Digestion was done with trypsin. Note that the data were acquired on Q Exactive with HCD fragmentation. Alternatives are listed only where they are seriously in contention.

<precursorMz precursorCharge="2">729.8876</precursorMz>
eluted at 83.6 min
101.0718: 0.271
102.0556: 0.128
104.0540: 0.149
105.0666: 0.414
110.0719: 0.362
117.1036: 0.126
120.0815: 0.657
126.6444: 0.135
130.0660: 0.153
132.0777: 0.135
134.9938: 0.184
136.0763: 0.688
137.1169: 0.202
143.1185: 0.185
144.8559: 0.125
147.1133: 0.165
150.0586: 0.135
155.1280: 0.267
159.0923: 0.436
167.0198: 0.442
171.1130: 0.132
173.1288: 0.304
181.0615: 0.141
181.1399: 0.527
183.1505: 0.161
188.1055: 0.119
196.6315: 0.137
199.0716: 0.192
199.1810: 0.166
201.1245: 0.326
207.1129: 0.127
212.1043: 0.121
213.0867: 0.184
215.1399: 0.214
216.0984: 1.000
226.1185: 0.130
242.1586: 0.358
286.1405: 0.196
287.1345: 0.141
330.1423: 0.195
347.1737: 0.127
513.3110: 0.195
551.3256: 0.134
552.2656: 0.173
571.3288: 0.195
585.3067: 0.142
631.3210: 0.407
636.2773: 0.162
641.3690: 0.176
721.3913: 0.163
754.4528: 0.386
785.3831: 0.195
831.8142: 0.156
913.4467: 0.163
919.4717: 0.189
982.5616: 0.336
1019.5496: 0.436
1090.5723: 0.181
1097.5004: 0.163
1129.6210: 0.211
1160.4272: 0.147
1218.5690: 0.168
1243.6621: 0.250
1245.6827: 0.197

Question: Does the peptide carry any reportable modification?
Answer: Modified: yes (a heavy SILAC label on K13).

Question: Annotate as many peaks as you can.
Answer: 101.07 immonium Q, 120.08 immonium F, 137.12 y1-18, 155.13 y1, 188.11 a2, 199.07 b2-17, 216.10 b2, 242.16 y2, 287.13 int. QSA, 330.14 b3, 513.31 y5, 641.37 y6, 754.45 y7, 982.56 y9, 1129.62 y10, 1243.66 y11

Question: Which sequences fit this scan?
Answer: SQNFDILQSAISK(+8.01) (confident)

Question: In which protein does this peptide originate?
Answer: Testis-expressed protein 10 (TEX10, Q9NXF1), residues 747 to 759.

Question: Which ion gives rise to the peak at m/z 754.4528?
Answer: m/z 754.4528 is assigned as y7, that is, the last 7 residues (LQSAISK), charge 1+.

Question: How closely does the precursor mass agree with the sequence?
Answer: The m/z calculates to 729.8876, so the error is +0.1 ppm.